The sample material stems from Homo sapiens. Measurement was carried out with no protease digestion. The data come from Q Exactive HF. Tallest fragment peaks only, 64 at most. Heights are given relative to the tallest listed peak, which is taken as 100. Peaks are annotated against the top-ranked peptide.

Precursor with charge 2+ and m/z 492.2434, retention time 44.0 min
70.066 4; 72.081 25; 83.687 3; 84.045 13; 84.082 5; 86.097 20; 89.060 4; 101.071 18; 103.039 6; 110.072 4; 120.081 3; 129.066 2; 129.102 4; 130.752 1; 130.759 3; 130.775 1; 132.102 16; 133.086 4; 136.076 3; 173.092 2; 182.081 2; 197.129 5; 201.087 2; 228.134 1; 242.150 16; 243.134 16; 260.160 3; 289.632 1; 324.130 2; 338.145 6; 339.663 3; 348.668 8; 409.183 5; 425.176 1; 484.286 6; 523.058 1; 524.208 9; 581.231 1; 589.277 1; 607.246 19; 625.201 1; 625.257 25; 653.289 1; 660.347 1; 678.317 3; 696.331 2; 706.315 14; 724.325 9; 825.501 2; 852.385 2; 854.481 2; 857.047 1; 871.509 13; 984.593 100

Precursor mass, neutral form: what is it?
982.472 Da [(m/z − 1.00728) × 2].

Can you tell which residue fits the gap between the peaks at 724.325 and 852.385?
Taking the difference yields 128.060, in agreement with glutamine (Q), residue mass 128.059.

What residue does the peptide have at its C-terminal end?
The residue is leucine or isoleucine (L/I).

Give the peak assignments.
132.102 y1 +L, 260.160 y2 +Q, 201.087 b2 +AE, 338.145 b3 +H, 409.183 b4 +A, 524.208 b5 +D, 625.257 b6 +T, 724.325 b7 +V, 852.385 b8 +Q, 242.150 y2-H2O, 243.134 y2-NH3, 607.246 b6-H2O, 706.315 b7-H2O, 173.092 a2, 696.331 a7, 228.134 int(VQ), 324.130 int(HAD), 425.176 int(HADT), 72.081 V immonium, 84.045 E-H2O immonium, 86.097 L/I immonium, 101.071 Q immonium, 110.072 H immonium

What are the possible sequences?
1. AEHADTVQL (near certain, 99%)

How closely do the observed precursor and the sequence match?
Computed m/z 492.2433, giving +0.3 ppm error.

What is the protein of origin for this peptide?
Gamma-tubulin complex component 2 (TUBGCP2, Q9BSJ2), residues 806 to 814.

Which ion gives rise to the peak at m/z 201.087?
Ion b2 is the peak at m/z 201.087: the first 2 residues (AE), charge 1+.

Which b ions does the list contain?
b2, b3, b4, b5, b6, b7 and b8.